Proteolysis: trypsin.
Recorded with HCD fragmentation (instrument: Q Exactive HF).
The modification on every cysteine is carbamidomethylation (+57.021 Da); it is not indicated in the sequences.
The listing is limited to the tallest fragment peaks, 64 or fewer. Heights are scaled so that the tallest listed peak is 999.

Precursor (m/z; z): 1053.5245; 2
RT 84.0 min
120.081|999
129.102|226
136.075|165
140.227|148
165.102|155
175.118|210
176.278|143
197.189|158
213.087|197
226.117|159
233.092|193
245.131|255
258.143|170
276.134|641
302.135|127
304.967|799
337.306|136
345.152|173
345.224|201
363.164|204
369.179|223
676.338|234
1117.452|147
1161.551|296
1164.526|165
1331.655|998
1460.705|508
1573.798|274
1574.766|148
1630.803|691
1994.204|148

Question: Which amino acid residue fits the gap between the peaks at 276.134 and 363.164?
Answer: It works out to 87.030, which fits serine (S) (residue mass 87.032).

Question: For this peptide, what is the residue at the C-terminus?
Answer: R (arginine).

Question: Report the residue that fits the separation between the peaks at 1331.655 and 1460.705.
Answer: The residue mass of glutamate (E) is 129.043, which matches the gap of 129.050.

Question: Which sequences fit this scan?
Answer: FQSLGLEGLNEEIAMELGR (almost certain)

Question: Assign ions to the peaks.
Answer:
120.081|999 Imm-F
129.102|226 none
136.075|165 none
140.227|148 none
165.102|155 none
175.118|210 y1+
176.278|143 none
197.189|158 none
213.087|197 none
226.117|159 none
233.092|193 none
245.131|255 none
258.143|170 internal-SLG
276.134|641 b2+
302.135|127 none
304.967|799 none
337.306|136 none
345.152|173 b3-H2O+
345.224|201 y3+
363.164|204 b3+
369.179|223 none
676.338|234 y6+
1117.452|147 none
1161.551|296 y10+
1164.526|165 none
1331.655|998 y12+
1460.705|508 y13+
1573.798|274 y14+
1574.766|148 none
1630.803|691 y15+
1994.204|148 none